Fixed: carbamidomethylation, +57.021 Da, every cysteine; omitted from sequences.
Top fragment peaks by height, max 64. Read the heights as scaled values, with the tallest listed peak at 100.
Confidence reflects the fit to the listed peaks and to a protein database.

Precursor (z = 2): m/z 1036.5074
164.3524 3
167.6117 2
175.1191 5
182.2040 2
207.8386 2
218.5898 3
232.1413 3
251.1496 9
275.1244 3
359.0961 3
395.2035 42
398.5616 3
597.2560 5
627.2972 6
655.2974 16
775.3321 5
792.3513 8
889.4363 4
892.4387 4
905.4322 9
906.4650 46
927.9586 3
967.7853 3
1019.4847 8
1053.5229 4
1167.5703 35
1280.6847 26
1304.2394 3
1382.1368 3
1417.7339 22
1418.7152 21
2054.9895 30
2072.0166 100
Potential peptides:
#1 AFANNHHLNFPVLSDYGR (high)
Chemical formula: C94H134N28O26
Error: -1.0 ppm
Cleavages seen: 9 of 17
Source protein: Alkyl hydroperoxide reductase (NVIE_013750, A0A060HG58)
Precursor neutral mass: 2071.000 Da
Residues whose order the peaks leave open: A1-H6, P11-L13, S14-D15
Peak assignments: 175.1191 [y1], 232.1413 [y2], 395.2035 [y3], 597.2560 [y5], 906.4650 [y8], 1053.5229 [y9], 1167.5703 [y10], 1280.6847 [y11], 1417.7339 [y12], 655.2974 [b6], 792.3513 [b7], 905.4322 [b8], 1019.4847 [b9], 889.4363 [y8-17], 775.3321 [b7-17], 627.2972 [a6], 2072.0166 [parent], 251.1496 [int HL], 275.1244 [int HH]

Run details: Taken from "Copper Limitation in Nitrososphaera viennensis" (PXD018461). Sample organism: Nitrososphaera viennensis EN76. Peptides were produced with trypsin as the protease. The instrument was Q Exactive Plus. Charge deconvolution was applied to those fragments whose charge was readable.